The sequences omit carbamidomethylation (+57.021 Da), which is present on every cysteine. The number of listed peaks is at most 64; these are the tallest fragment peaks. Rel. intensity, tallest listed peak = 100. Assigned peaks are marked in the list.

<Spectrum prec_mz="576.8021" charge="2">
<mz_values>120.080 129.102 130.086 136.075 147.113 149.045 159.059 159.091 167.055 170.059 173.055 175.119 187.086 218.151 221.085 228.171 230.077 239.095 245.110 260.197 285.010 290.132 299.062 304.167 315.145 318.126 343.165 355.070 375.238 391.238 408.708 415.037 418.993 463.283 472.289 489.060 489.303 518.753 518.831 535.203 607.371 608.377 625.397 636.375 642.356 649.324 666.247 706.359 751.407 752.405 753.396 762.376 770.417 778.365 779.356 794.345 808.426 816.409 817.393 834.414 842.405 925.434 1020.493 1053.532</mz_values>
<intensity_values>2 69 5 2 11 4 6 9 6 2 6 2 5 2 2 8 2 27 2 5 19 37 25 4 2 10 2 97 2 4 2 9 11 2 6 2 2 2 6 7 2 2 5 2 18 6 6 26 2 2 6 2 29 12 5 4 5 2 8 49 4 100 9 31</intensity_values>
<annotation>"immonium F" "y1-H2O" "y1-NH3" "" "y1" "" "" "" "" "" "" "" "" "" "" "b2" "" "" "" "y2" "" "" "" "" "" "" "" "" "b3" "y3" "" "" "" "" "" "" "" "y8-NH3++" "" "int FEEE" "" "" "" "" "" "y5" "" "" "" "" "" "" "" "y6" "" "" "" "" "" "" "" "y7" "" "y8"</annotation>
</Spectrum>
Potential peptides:
1) VKFEEEMIK (near certain)
Mods: none
Chemical formula: C52H85N11O16S
Precursor error: +0.0 ppm
Intensity explained: 35%
Bond coverage: 7 of 8
Precursor neutral mass: 1151.590 Da
Order not fixed by the main ion series: none

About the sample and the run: The study's record names Spodoptera frugiperda and Trichoplusia ni. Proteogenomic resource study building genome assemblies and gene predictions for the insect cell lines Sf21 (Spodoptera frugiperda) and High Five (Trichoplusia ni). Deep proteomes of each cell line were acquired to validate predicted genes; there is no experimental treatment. Conditions of this sample: strain: High Five; material: cells; extract: tryptic peptides, high pH reversed-phase prefractionated; method: MaxQuant Andromeda peak list, HCD FTMS. The proteins had been digested by trypsin. The software merged each recognised isotope cluster into one peak at charge 1.